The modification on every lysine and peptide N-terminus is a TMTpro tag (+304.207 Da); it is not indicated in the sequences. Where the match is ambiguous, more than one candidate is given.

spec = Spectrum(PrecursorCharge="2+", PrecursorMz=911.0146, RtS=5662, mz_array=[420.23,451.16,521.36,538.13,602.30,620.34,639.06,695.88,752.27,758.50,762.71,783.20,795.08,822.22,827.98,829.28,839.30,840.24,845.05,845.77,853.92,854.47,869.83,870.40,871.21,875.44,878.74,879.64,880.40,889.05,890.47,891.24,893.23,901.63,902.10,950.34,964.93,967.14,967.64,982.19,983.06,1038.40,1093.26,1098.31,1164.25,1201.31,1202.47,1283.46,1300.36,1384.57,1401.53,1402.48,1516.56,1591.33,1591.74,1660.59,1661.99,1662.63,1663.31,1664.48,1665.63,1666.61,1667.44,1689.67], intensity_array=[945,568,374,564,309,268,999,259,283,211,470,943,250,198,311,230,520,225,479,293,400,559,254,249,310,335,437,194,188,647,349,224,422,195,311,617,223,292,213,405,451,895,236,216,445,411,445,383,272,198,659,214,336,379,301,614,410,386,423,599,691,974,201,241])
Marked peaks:
  420.23 y5^2 or b1
  451.16 y1
  538.13 y2
  620.34 b3
  639.06 y3
  752.27 y4
  783.20 b4
  822.22 y5-NH3
  839.30 y5
  840.24 y5 isotope
  902.10 p-H2O^2
  982.19 b6
  1038.40 y7
  1201.31 y8
  1283.46 b9
  1384.57 y10-NH3
  1401.53 y10
  1402.48 y10 isotope
Match: DTVYAQSLTSK
Posterior probability: 0.99
PTMs: only the fixed ones
Mass error: -1.7 ppm
Intensity explained: 35%
Cleavages seen: 8 of 10
Precursor neutral mass: 1820.015 Da

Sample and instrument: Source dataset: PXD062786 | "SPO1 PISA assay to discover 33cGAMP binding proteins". Source organism: Bacillus phage SPO1. The sample: material: phage-infected cell lysate; extract: soluble protein after heat treatment (PISA); multiplexed conditions: buffer control, 3′3′-cGAMP 200 µM, 3′3′-cGG 200 µM; heat gradient 48–58 °C. The proteins were cleaved with trypsin. Note that the data were acquired on Orbitrap Eclipse with CID fragmentation. MS2 resolution: low (0.5 m/z tolerance).